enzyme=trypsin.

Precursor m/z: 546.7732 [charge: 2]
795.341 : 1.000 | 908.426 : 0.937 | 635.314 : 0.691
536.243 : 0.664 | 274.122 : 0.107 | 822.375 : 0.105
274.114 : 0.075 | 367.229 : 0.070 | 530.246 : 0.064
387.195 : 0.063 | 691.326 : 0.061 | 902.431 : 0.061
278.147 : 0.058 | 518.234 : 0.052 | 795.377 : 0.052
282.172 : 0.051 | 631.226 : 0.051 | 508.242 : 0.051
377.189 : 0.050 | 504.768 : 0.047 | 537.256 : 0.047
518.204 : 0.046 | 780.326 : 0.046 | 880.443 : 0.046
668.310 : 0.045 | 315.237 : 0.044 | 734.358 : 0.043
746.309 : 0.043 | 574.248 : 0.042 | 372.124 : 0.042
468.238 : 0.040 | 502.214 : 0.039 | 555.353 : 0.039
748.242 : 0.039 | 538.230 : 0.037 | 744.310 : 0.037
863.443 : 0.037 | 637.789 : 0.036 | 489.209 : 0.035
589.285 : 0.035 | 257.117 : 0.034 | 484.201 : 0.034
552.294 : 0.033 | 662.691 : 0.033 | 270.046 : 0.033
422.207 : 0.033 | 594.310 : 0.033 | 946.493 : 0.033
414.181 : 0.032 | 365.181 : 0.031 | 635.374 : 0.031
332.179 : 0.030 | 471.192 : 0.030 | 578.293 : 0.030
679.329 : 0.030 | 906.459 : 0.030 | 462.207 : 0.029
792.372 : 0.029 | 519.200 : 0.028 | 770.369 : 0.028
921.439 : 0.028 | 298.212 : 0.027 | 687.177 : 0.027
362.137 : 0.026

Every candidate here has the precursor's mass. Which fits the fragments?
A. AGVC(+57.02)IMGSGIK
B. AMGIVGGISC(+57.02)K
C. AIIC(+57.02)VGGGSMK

C

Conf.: 0.99
Fragment ions: 278.147 y2; 365.181 y3; 422.207 y4; 536.243 y6; 635.314 y7; 795.341 y8; 908.426 y9; 298.212 b3; 462.207 y5-NH3; 518.234 y6-H2O; 274.122 internal IC(+57.02)